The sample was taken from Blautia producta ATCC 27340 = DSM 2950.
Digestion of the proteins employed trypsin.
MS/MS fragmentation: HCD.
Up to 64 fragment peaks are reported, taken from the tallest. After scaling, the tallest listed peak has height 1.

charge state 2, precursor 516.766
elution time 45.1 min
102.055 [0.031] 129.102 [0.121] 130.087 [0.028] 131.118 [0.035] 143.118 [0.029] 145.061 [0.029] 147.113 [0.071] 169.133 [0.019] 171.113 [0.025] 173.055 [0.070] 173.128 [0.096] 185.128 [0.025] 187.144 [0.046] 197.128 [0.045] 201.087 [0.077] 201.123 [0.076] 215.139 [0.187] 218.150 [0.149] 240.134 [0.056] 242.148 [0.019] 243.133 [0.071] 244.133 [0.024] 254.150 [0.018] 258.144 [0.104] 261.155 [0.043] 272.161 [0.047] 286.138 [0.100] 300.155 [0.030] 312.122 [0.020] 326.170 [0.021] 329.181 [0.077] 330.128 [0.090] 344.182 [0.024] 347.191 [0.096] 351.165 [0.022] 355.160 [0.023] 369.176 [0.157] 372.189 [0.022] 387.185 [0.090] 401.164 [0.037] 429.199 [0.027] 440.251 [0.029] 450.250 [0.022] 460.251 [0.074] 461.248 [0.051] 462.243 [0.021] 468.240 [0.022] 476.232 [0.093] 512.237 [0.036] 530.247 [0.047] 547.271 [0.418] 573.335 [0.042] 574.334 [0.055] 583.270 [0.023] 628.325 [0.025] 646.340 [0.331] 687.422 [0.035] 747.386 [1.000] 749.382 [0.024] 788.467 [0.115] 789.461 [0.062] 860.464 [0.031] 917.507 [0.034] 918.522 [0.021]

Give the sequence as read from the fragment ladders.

The precursor appears at m/z 516.766 with charge 2+; its neutral mass is 1031.517 Da.

y ions in order from the C-terminus, measured from water plus a proton (19.018):
y1 147.113: +128.095 = K
y2 218.150: +71.037 = A
y3 347.191: +129.041 = E
y4 476.232: +129.041 = E
y5 547.271: +71.039 = A
y6 646.340: +99.069 = V
y7 747.386: +101.046 = T
y8 860.464: +113.078 = L/I
Taking the last y ion from MH+ leaves 172.06 = a gap that fits D + G (order open)

Here is the b series, read from the N-terminus and starting from a proton (1.007):
b2 173.055: +172.048 = a gap that fits D + G (order open)
b3 286.138: +113.083 = L/I
b4 387.185: +101.047 = T

Combined: {172.048}LTVAEEAK. These steps give only the mass of each gap. Any L could be I.

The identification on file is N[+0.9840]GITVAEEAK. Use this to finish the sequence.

The gap of 172.048 is N[+0.9840]G, calculated 172.048.
Its calculated mass is 1031.514 Da, and the precursor gives 1031.517.

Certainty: 99%
Fragment assignments:
102.055  Imm-E
129.102  y1-H2O
130.087  y1-NH3
143.118  int GI-CO
145.061  a2
147.113  y1
171.113  int GI
173.055  b2
187.144  int IT-CO
197.128  int IT-H2O
201.087  int AE
201.123  y2-NH3
215.139  int IT
218.150  y2
254.150  int GIT-H2O
258.144  a3
272.161  int GIT
286.138  b3
300.155  int VAE
329.181  y3-H2O
330.128  int AEE
347.191  y3
369.176  b4-H2O
387.185  b4
401.164  int AEEA
429.199  int VAEE
468.240  b5-H2O
476.232  y4
530.247  y5-NH3
547.271  y5
628.325  y6-H2O
646.340  y6
747.386  y7
860.464  y8